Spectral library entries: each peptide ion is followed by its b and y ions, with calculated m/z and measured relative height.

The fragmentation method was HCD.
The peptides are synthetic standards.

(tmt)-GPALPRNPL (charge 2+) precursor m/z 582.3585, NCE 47
229.155 56 y2
287.192 35 b1
343.198 9 y3
384.244 11 b2
411.263 24 b6(2+)
439.266 1 y8(2+)
455.282 100 b3
468.285 3 b7(2+)
499.299 2 y4
596.352 18 y5
709.436 3 y6
780.473 3 y7
877.525 5 y8
935.562 2 b7

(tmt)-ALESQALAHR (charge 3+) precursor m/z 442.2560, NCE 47
156.593 6 y2(2+)
175.119 70 y1
192.111 3 y3(2+)
301.207 100 b1
312.178 16 y2
383.215 38 y3
414.291 81 b2
496.299 22 y4
543.334 65 b3
567.336 16 y5
630.366 15 b4
758.425 5 b5
829.462 1 b6

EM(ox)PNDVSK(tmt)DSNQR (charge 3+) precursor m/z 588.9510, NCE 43
175.119 41 y1
277.085 21 b2
303.178 9 y2
417.220 6 y3
488.772 14 y6(2+)
504.252 100 y4
532.288 61 y7(2+)
581.823 79 y8(2+)
619.279 20 y5
639.336 37 y9(2+)
696.357 46 y10(2+)
744.884 68 y11(2+)
976.537 2 y6
1063.569 6 y7